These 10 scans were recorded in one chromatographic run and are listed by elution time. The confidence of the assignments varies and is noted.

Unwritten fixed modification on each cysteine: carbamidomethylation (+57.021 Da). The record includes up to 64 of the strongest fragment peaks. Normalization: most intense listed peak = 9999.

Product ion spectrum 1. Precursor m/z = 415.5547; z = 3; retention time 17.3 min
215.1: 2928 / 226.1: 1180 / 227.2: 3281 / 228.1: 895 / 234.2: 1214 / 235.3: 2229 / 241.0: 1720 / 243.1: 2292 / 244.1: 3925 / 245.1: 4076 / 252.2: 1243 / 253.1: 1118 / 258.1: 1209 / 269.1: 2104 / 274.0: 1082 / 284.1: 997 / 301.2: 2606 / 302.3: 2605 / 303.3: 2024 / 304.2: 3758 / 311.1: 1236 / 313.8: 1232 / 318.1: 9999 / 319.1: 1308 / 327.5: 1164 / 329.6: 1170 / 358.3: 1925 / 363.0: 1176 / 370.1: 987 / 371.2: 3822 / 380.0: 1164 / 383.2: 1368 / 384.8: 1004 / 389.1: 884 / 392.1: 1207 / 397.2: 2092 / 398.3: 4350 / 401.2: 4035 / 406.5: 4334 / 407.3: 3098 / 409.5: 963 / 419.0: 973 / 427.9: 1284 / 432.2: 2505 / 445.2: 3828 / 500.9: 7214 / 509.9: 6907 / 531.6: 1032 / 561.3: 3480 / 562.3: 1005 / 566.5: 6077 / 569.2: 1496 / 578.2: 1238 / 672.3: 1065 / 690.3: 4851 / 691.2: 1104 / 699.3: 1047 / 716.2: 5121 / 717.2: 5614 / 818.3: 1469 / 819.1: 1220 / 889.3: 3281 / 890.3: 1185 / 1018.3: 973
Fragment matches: 227.2 [b2], 269.1 [b5-H2O++], 398.3 [b7-H2O++], 407.3 [b7++], 432.2 [y3], 445.2 [y7++], 509.9 [y8++], 561.3 [y4], 562.3 [y4 13C], 566.5 [y9++], 672.3 [y5-H2O], 690.3 [y5], 691.2 [y5 13C], 818.3 [y6], 889.3 [y7], 890.3 [y7 13C]
Possible peptides:
1. IIEAQEEERK (almost certain)
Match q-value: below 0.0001 | Observed mass: 1243.642 Da

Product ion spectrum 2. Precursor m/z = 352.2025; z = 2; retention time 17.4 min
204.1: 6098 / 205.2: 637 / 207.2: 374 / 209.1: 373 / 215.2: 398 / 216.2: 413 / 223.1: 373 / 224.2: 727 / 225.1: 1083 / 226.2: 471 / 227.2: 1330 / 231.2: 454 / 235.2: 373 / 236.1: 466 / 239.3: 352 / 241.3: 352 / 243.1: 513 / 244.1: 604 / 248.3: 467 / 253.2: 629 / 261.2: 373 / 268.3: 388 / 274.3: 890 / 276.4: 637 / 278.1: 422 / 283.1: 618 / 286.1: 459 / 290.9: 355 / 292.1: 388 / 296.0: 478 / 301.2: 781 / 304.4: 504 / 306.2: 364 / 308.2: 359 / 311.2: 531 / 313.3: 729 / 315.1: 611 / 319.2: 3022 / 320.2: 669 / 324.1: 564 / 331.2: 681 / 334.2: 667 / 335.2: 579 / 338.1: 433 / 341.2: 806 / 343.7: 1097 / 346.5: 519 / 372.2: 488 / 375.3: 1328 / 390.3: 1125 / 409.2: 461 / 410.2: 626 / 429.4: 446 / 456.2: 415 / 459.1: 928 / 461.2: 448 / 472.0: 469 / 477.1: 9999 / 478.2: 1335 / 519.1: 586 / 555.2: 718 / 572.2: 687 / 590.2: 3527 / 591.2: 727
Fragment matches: 204.1 [y2], 209.1 [b2-H2O], 227.2 [b2], 319.2 [y3], 390.3 [y4], 459.1 [y5-H2O], 477.1 [y5], 478.2 [y5 13C], 590.2 [y6], 591.2 [y6 13C]
Possible peptides:
1. IISADGK (highly likely)
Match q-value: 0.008 | Observed mass: 702.390 Da

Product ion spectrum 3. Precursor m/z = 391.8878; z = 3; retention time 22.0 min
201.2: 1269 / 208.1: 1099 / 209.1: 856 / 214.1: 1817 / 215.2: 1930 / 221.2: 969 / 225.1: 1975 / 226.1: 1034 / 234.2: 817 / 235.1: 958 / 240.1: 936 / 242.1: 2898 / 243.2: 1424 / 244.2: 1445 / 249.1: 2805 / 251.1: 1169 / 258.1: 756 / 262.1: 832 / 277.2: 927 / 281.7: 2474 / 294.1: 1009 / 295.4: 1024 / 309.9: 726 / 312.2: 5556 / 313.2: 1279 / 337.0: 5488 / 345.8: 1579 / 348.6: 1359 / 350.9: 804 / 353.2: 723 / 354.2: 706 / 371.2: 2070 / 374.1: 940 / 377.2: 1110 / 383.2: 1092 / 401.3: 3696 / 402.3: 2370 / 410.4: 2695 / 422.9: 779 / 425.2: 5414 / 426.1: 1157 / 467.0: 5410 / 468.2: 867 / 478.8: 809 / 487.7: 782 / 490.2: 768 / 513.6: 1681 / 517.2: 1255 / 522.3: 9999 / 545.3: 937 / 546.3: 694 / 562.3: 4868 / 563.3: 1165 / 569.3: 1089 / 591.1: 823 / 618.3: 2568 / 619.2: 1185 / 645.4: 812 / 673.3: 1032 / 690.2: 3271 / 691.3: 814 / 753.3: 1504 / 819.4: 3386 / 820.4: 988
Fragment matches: 214.1 [a2], 225.1 [b2-NH3], 242.1 [b2], 281.7 [y4++], 294.1 [y2-H2O], 312.2 [y2], 345.8 [y5++], 410.4 [y6++], 422.9 [b7-H2O++], 425.2 [y3], 426.1 [y3 13C], 467.0 [y7++], 562.3 [y4], 563.3 [y4 13C], 690.2 [y5], 691.3 [y5 13C], 819.4 [y6], 820.4 [y6 13C]
Possible peptides:
1. LQIEQHLHR (almost certain)
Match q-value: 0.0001 | Observed mass: 1172.642 Da

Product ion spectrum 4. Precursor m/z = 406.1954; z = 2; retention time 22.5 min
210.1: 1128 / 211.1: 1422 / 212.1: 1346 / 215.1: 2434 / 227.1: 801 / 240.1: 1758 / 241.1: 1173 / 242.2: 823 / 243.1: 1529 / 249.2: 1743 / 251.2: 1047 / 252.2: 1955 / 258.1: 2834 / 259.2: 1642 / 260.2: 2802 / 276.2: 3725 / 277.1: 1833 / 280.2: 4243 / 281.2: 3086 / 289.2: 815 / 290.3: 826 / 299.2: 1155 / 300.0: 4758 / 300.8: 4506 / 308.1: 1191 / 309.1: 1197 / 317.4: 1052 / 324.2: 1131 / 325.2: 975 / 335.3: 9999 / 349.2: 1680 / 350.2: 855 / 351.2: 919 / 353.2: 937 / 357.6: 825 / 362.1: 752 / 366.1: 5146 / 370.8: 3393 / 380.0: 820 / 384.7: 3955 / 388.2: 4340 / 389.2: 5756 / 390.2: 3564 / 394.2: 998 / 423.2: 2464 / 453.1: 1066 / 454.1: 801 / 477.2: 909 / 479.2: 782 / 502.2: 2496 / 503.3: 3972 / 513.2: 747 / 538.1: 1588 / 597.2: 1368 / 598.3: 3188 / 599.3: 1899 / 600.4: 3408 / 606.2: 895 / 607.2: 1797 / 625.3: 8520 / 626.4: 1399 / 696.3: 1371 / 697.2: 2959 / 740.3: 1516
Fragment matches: 260.2 [y2], 389.2 [b4], 423.2 [y3], 538.1 [y4], 625.3 [y5], 626.4 [y5 13C], 696.3 [y6]
Possible peptides:
1. DASDYIK (almost certain)
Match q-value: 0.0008 | Observed mass: 810.376 Da

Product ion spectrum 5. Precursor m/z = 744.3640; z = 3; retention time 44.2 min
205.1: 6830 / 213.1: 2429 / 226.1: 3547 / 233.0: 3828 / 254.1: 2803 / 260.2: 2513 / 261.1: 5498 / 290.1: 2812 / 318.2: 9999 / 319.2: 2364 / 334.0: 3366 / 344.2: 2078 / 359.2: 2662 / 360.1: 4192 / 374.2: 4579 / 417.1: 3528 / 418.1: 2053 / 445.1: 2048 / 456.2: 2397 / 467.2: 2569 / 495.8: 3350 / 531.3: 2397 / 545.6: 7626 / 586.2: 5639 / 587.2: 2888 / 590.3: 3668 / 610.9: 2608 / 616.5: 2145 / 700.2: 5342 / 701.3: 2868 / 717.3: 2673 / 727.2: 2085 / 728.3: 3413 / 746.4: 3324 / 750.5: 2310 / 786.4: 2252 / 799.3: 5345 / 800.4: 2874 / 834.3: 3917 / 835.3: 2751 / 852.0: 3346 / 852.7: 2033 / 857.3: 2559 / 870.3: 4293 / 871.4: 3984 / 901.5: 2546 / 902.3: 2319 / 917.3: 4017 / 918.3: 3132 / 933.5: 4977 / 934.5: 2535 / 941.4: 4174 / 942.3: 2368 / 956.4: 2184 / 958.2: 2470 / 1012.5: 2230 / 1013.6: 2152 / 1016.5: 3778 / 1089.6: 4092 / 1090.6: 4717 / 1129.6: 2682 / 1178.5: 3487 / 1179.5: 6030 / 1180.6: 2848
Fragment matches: 205.1 [b2], 290.1 [a3], 318.2 [b3], 417.1 [y3], 590.3 [y9++], 750.5 [y12++], 1178.5 [y9]
Possible peptides:
1. M[Oxidation]GLLVMAYGTPYKEEDIER (more likely than not)
2. MGLLVM[Oxidation]AYGTPYKEEDIER (less likely)
Observed mass: 2230.070 Da

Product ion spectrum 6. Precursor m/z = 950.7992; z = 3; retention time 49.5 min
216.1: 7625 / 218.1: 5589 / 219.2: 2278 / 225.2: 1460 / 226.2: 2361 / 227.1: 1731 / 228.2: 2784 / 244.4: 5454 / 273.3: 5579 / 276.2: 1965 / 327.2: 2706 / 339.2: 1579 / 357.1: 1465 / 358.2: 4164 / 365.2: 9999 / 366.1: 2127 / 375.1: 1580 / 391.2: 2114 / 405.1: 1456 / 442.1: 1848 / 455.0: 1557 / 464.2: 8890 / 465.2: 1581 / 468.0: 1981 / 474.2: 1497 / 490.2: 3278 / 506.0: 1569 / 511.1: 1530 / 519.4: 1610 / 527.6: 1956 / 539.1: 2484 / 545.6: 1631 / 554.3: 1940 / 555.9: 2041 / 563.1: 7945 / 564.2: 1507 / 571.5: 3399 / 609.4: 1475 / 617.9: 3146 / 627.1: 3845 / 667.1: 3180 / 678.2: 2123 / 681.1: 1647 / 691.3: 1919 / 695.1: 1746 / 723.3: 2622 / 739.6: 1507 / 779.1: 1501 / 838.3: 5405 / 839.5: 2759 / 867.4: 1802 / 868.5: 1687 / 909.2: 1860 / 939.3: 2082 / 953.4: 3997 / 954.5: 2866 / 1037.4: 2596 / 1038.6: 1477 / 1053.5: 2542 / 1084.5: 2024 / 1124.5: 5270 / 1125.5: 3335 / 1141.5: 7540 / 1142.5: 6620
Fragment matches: 216.1 [b2], 218.1 [y2], 365.2 [y3], 366.1 [y3 13C], 464.2 [y4], 465.2 [y4 13C], 571.5 [y10++], 627.1 [b12++], 691.3 [y6], 723.3 [b7], 838.3 [y7], 939.3 [b9], 953.4 [y8], 954.5 [y8 13C], 1053.5 [b10], 1084.5 [y9], 1124.5 [b11], 1125.5 [b11 13C], 1141.5 [y10], 1142.5 [y10 13C]
Possible peptides:
1. SQGLTVHSENAQLNETGMDFQVVFAK (almost certain)
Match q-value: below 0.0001 | Observed mass: 2849.376 Da

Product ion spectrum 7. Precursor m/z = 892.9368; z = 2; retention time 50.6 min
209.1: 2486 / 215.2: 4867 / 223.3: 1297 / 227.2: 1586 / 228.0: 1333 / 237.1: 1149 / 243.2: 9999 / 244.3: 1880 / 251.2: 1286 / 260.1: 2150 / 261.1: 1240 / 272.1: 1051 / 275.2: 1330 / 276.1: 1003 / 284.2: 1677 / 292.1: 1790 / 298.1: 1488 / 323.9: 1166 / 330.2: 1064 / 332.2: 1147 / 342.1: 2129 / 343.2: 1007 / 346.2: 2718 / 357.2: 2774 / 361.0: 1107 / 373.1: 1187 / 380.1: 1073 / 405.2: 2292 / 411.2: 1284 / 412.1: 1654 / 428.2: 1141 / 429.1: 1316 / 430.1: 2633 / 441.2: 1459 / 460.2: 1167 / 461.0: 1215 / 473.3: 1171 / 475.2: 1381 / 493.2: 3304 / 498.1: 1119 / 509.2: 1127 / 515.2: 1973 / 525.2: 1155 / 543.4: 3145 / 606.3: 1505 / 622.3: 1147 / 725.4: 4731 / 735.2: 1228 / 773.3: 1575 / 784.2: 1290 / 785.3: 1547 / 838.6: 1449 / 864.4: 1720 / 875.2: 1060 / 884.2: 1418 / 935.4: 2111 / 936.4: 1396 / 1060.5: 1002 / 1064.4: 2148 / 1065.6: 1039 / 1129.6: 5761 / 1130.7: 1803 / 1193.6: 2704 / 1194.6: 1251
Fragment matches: 215.2 [a2], 243.2 [b2], 275.2 [y2], 342.1 [b3], 346.2 [y3], 411.2 [b4-H2O], 429.1 [b4], 475.2 [y4-H2O], 493.2 [y4], 606.3 [y5], 864.4 [y7], 884.2 [precursor-H2O++], 935.4 [y8], 936.4 [y8 13C], 1064.4 [y9], 1065.6 [y9 13C], 1193.6 [y10], 1194.6 [y10 13C]
Possible peptides:
1. IEVSYEEAEELFAQK (almost certain)
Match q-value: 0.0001 | Observed mass: 1783.859 Da

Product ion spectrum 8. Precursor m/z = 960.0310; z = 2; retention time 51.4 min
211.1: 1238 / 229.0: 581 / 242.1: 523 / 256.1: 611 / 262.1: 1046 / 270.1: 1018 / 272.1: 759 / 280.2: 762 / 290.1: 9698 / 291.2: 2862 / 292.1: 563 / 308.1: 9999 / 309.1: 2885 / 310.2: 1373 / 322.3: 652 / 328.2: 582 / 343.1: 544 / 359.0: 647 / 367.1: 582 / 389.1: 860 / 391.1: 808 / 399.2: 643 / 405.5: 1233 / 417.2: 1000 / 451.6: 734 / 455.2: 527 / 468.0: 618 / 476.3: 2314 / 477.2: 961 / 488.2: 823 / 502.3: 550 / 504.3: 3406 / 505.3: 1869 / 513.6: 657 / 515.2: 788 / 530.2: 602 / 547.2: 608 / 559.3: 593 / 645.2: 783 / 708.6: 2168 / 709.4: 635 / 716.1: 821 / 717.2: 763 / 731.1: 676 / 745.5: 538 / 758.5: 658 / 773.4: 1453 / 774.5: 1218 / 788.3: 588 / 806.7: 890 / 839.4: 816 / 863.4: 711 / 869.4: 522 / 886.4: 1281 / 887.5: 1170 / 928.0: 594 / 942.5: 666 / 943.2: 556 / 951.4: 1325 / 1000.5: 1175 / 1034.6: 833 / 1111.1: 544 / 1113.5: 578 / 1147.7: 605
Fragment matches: 229.0 [y2-NH3], 280.2 [a3], 290.1 [b3-H2O], 308.1 [b3], 476.3 [a5], 504.3 [b5], 645.2 [y6], 708.6 [y13++], 773.4 [y7 or b8], 806.7 [y15++], 869.4 [y8-NH3], 886.4 [y8]
Possible peptides:
1. HGLPVPDGFIIQTNALAR (almost certain)
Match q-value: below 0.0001 | Observed mass: 1918.047 Da

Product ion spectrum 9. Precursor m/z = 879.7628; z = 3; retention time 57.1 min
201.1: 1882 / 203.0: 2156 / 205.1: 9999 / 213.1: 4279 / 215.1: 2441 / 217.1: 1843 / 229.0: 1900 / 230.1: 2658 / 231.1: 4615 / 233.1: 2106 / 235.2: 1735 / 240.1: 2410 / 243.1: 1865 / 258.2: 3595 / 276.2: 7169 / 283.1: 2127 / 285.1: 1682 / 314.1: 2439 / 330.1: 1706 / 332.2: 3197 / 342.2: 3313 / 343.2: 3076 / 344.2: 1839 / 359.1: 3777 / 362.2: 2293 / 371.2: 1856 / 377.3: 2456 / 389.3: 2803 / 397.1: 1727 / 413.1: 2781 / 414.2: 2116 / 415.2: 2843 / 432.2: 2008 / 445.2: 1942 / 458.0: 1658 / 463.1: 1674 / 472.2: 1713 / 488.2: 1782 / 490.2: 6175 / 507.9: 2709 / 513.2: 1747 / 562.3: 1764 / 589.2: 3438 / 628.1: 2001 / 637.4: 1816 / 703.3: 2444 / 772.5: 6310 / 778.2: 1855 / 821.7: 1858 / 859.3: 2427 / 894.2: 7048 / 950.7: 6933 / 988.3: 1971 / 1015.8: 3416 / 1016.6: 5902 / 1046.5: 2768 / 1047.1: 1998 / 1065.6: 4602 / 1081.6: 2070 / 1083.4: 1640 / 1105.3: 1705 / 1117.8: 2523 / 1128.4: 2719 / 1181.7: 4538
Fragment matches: 205.1 [b2], 258.2 [b3-H2O or y2-H2O], 276.2 [y2 or b3], 359.1 [b4-H2O], 377.3 [b4], 389.3 [y3], 490.2 [y4], 772.5 [y7], 894.2 [y17++], 950.7 [y18++], 1015.8 [y19++], 1065.6 [y20++], 1181.7 [y22++ or b23++]
Possible peptides:
1. FGATMVMIGSLFAGHEESPGQTIEK (almost certain)
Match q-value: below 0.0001 | Observed mass: 2636.267 Da

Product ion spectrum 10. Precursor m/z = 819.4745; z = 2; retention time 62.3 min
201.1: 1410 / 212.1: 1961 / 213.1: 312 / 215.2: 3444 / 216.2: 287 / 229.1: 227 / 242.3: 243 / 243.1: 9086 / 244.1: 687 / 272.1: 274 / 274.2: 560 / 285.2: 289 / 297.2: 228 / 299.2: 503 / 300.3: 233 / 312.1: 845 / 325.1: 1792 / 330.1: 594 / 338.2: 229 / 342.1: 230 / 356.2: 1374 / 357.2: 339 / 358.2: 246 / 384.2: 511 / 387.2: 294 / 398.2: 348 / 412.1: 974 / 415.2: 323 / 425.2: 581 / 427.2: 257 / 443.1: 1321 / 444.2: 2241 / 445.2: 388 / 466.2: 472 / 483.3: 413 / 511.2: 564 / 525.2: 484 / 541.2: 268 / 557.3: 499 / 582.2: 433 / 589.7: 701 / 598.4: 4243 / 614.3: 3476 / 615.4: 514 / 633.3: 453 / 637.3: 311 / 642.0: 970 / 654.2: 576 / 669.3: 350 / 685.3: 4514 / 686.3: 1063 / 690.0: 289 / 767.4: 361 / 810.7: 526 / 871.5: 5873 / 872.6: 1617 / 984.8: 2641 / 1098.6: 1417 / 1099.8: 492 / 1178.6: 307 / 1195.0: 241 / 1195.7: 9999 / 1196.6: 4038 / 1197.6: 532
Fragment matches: 215.2 [a2], 243.1 [b2], 274.2 [y2], 338.2 [b3-H2O], 356.2 [b3], 357.2 [b3 13C], 387.2 [y3], 415.2 [a4], 425.2 [b4-H2O], 443.1 [b4], 444.2 [y4], 445.2 [y4 13C], 557.3 [y5], 598.4 [y11++], 614.3 [y6], 615.4 [y6 13C], 637.3 [b6-NH3], 642.0 [y12++], 654.2 [b6], 685.3 [y7], 686.3 [y7 13C], 767.4 [b7], 871.5 [y8], 872.6 [y8 13C], 984.8 [y9], 1098.6 [y10], 1178.6 [y11-NH3], 1195.7 [y11], 1196.6 [y11 13C]
Possible peptides:
1. LEISPNLWAGIGLVR (almost certain)
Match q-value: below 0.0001 | Observed mass: 1636.934 Da

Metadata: The sample analysed here came from Bacillus subtilis subsp. subtilis NCIB 3610 = ATCC 6051 = DSM 10. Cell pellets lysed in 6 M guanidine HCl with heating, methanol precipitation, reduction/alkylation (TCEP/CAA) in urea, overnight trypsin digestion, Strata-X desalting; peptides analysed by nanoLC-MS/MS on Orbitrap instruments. Cleaved with trypsin. Tandem mass spectra were obtained by HCD. MS2 resolution: low (0.5 m/z tolerance).